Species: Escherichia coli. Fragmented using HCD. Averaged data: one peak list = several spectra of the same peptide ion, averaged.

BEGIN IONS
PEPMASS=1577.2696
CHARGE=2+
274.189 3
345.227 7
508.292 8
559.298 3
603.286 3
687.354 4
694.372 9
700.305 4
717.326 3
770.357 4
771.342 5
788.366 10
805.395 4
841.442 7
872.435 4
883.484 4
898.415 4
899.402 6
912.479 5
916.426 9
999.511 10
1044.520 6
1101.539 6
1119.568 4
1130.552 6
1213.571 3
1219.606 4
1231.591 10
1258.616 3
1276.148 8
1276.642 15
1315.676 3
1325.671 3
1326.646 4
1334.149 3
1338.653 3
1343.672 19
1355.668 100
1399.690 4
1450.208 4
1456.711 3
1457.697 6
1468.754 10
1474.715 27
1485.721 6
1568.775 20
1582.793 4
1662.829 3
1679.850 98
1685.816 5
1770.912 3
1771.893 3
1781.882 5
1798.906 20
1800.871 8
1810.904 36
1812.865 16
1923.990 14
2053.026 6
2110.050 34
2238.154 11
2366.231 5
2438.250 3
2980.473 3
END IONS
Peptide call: IAATMDNAQKGEIMPNIPQMSAFWYAVR (prob. 0.99)
Formula: C140H217N37O40S3
Theoretical neutral mass: 3152.5246 Da
Matched intensity: 88%
Cleavages seen: 21 of 27
Peak labels: y2 = 274.189, y3 = 345.227, y4 = 508.292, b6 = 603.286, y5 = 694.372, b7-NH3 = 700.305, b7 = 717.326, b8-H2O = 770.357, b8-NH3 = 771.342, b8 = 788.366, y6 = 841.442, b9-H2O = 898.415, b9-NH3 = 899.402, y7 = 912.479, b9 = 916.426, y8 = 999.511, b10 = 1044.520, b11 = 1101.539, y19²⁺ = 1119.568, y9 = 1130.552, b12-NH3 = 1213.571, y10 = 1258.616, y22²⁺ = 1276.148, y22²⁺ iso1 = 1276.642, a13 = 1315.676, b13-H2O = 1325.671, b13-NH3 = 1326.646, y11-NH3 = 1338.653, b13 = 1343.672, y11 = 1355.668, b14-H2O = 1456.711, b14-NH3 = 1457.697, y12 = 1468.754, b14 = 1474.715, prec-NH3²⁺ = 1568.775, y13 = 1582.793, y14-NH3 = 1662.829, y14 = 1679.850, b16 = 1685.816, a17 = 1770.912, a17 iso1 = 1771.893, b17-NH3 = 1781.882, b17 = 1798.906, y15 = 1810.904, y16 = 1923.990, y17 = 2053.026, y18 = 2110.050, y19 = 2238.154